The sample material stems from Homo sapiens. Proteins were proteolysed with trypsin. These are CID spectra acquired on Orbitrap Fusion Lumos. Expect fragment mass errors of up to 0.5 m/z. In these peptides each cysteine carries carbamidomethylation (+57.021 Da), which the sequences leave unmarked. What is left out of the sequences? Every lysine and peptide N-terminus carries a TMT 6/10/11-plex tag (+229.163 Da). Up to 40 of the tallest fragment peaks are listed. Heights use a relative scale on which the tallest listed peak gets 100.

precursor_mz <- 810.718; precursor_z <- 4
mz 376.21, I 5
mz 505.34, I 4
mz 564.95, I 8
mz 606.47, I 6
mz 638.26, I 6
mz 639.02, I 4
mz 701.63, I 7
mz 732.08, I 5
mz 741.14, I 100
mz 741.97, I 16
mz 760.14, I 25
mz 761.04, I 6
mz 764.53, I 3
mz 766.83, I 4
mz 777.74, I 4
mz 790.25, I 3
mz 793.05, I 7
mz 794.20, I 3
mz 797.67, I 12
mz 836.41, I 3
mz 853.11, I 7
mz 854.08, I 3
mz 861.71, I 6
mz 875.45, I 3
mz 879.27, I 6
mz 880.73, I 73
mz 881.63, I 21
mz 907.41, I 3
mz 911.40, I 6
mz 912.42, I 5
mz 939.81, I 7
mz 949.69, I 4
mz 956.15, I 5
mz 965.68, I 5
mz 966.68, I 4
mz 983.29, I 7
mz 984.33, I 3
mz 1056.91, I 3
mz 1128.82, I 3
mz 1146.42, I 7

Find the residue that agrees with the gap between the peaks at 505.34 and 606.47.
Spacing 101.13 -> threonine (T), residue mass 101.05.

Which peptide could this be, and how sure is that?
LLLPVAEYFSGVQLPPHLSPFVTEK - 99%

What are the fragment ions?
y11++ at 741.14, b14++ at 880.73, b12++ at 760.14, y12++ at 797.67, b8++ at 564.95, y16++ at 983.29, y15++ at 939.81, b19++ at 1146.42, y13++ at 861.71, y3+ at 606.47, y1+ at 376.21, b7+ at 965.68, y2+ at 505.34, y6+ at 949.69, b7+ M+1 at 966.68, y17++ at 1056.91, b8+ at 1128.82

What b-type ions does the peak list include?
b7, b8, b12, b14 and b19.

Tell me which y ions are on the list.
y1, y2, y3, y6, y11, y12, y13, y15, y16 and y17.

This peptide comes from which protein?
Pescadillo homolog (PES1, O00541), residues 406 to 430.